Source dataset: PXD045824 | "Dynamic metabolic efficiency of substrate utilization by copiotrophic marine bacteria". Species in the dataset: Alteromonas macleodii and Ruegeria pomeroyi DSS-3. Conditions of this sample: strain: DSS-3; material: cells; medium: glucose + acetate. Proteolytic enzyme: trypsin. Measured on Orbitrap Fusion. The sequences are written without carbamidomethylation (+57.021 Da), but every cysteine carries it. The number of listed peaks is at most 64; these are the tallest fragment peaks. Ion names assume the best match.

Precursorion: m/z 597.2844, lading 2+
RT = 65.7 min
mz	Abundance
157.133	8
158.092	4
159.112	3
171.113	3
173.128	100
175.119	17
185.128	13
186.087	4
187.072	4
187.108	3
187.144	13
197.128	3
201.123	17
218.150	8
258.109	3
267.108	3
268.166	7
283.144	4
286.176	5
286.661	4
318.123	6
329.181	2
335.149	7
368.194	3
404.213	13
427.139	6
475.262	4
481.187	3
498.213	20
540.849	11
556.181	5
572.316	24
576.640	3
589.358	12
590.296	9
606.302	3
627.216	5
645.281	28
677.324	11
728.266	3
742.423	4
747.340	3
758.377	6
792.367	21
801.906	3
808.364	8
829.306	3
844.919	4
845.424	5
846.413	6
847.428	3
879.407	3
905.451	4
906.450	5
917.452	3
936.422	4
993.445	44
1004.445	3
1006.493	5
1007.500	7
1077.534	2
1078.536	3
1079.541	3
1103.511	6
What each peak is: 173.128 [a2]; 186.087 [internal-GGA]; 201.123 [b2]; 218.150 [y2]; 258.109 [internal-GEA]; 329.181 [y3-H2O]; 368.194 [b5-H2O]; 404.213 [y4]; 590.296 [y5]; 677.324 [y6]; 808.364 [y7]; 879.407 [y8]; 936.422 [y9]; 993.445 [y10]
Top candidate: TVGGAMSWGEAK (0.99)
Observed mass: 1192.554 Da
Probable co-eluting peptide: IATIGENMSVR/2 at m/z 595.81, with 175.119 [y1]; 185.128 [b2]; 286.176 [b3]; 606.302 [y5]; 792.367 [y7]; 905.451 [y8]; 1006.493 [y9]; 1077.534 [y10]